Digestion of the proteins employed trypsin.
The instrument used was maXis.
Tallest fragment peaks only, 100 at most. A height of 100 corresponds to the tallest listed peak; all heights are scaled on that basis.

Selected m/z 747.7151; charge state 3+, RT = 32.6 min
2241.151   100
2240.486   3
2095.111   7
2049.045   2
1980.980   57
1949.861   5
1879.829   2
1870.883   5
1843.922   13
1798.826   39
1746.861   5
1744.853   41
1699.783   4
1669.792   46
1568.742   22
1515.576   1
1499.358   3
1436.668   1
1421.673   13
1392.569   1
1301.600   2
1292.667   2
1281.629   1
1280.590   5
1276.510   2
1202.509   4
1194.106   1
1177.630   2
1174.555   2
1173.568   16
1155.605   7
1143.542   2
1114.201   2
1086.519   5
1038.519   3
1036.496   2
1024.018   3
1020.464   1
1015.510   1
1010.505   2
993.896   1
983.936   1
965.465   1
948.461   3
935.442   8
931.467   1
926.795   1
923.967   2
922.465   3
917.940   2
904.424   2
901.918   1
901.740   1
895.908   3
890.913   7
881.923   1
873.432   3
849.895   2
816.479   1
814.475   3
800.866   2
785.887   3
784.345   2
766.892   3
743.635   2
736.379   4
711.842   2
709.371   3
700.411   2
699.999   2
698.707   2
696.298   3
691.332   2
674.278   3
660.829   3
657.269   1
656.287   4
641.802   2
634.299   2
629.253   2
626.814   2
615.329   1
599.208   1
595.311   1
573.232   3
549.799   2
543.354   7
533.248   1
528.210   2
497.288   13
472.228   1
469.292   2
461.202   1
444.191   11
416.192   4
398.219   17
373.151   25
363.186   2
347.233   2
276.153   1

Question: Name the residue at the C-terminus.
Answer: Residue: lysine (K).

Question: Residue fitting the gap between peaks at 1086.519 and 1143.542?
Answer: Gap: 57.023 | Match: glycine (G) | Residue mass: 57.021

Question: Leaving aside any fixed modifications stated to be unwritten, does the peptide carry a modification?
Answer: Modifications to report: none.

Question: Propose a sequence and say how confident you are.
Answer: FLHVPDTFEGHFDGVPVISK, 0.99

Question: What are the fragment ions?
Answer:
y3	347.23
y5	543.35
y8	814.48
y10++	549.80
y11	1155.61
y14++	766.89
y16	1744.85
y17	1843.92
y17++	922.47
y18	1980.98
b3	398.22
b4	497.29
b6	709.37
b9	1086.52
b10	1143.54
b11	1280.59
b15++	849.90
y19-H2O++	1038.52
a4	469.29
int PDTF	461.20